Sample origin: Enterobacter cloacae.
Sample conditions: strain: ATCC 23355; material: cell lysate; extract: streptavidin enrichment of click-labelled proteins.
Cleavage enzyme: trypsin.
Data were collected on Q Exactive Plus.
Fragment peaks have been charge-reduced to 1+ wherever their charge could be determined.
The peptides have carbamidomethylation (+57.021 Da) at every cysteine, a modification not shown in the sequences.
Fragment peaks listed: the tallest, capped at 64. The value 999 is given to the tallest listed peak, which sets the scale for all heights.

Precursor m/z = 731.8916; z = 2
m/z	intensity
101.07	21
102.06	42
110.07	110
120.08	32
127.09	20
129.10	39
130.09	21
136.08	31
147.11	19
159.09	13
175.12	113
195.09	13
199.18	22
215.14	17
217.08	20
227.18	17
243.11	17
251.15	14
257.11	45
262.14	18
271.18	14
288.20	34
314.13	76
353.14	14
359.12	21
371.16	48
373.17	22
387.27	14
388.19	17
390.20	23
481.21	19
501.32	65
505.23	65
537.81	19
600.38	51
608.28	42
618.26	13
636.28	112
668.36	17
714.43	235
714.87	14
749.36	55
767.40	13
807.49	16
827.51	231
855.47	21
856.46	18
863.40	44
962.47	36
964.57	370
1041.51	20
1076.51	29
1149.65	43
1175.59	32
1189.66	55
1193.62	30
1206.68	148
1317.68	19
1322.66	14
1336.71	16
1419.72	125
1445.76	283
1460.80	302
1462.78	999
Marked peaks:
mz,ion
175.12,y1+
288.20,y2+
387.27,y3+
501.32,y4+
600.38,y5+
714.43,y6+
827.51,y7+
964.57,y8+
1149.65,y10+
1206.68,y11+
668.36,y12++
257.11,b2+
314.13,b3+
371.16,b4+
636.28,b6+
749.36,b7+
863.40,b8+
962.47,b9+
1076.51,b10+
1175.59,b11+
271.18,y2-NH3+
353.14,b4-H2O+
481.21,b5-H2O+
618.26,b6-H2O+
608.28,a6+
1462.78,prec+
243.11,internal-GGQ
251.15,internal-HL
101.07,immonium Q
102.06,immonium E
110.07,immonium H
Candidate: [Formyl]-VEGGQHLNVNVLR [fairly confident]
Mods: formylation on the N-terminus | Formula: C62H103N21O20 | Calculated mass: 1461.7688 Da | Mass error: -0.1 ppm | Intensity explained: 69% | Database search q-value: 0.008 | Protein: Autonomous glycyl radical cofactor (grcA, A0A7H8UED2) | Taxon: Enterobacter cloacae